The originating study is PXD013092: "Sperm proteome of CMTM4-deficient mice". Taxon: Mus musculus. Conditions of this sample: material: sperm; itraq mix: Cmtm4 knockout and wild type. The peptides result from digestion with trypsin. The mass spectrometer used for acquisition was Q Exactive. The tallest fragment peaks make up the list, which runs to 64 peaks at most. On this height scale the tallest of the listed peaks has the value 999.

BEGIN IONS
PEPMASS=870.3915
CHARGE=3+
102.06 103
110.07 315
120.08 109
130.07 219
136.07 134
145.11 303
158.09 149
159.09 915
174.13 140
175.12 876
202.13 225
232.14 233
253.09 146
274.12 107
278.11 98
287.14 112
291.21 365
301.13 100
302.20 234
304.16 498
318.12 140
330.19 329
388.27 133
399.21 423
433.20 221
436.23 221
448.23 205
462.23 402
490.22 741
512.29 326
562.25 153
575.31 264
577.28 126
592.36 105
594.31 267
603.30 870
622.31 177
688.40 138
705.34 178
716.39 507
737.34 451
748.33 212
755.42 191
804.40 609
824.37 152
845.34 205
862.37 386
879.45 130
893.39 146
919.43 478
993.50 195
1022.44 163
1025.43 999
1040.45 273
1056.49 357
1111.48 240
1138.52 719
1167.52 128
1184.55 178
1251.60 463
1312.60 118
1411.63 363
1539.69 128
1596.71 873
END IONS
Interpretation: [+144.1021]-SFGWDSSEAWQQHDVQELC[+57.0215]R
Assignment confidence: 99%
Other candidates: none in contention
Formula: C110[13C]3H161N32[15N]O37S | Matched intensity: 38% | Cleavages seen: 16 of 19 | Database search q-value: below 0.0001 | Measured neutral mass: 2608.153 Da | Stretches of unproven order: F2-G3, S7-E8, L18-C19
Ions assigned:
102.06 → Imm-E
110.07 → Imm-H
120.08 → Imm-F
145.11 → cleaved tag
158.09 → y(1)-NH3
159.09 → Imm-W
175.12 → y(1)
232.14 → b(1)
318.12 → y(2)-NH3
436.23 → b(3)
448.23 → y(3)
577.28 → y(4)
594.31 → a(4)
622.31 → b(4)
705.34 → y(5)
737.34 → b(5)
804.40 → y(6)
824.37 → b(6)
919.43 → y(7)
1022.44 → b(8)-H2O
1040.45 → b(8)
1056.49 → y(8)
1111.48 → b(9)
1167.52 → y(9)-NH3
1184.55 → y(9)
1312.60 → y(10)